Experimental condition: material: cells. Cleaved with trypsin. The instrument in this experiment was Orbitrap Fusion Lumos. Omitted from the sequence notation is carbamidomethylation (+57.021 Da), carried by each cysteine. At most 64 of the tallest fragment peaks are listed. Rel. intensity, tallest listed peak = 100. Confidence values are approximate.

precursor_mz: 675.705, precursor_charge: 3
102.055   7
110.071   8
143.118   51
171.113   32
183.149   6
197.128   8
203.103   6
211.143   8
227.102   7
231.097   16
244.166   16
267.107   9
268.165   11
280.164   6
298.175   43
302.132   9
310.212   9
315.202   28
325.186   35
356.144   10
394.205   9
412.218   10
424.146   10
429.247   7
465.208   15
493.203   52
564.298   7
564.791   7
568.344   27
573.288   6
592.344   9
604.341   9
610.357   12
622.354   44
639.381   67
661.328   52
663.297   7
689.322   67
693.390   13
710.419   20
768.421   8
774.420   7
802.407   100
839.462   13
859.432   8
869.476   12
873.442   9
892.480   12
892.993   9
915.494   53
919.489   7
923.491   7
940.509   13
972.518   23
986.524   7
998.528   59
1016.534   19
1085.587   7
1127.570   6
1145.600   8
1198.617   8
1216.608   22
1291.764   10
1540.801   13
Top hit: VAPEEHPVLLTEAPLNPKA (confident, 99%)
Chemical formula: C92H149N23O28
Monoisotopic mass: 2024.0942 Da
Explained intensity: 49%
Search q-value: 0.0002
Neutral mass: 2024.093 Da
Stretches of unproven order: V1-A2, E4-V8, P14-L15, P17-A19
Matched peaks: 315.202 y3 +PKA, 429.247 y4 +N, 639.381 y6 +PL, 710.419 y7 +A, 839.462 y8 +E, 940.509 y9 +T, 171.113 b2 +VA, 268.165 b3 +P, 859.432 b8, 972.518 b9 +L, 298.175 y3-NH3, 412.218 y4-NH3, 622.354 y6-NH3, 693.390 y7-NH3, 923.491 y9-NH3, 919.489 y17-NH3 2+, 143.118 a2, 302.132 TEA internal, 310.212 PVL internal, 325.186 PLN internal, 356.144 PEE internal, 493.203 PEEH internal, 689.322 PEEHPV internal, 102.055 immonium E, 110.071 immonium H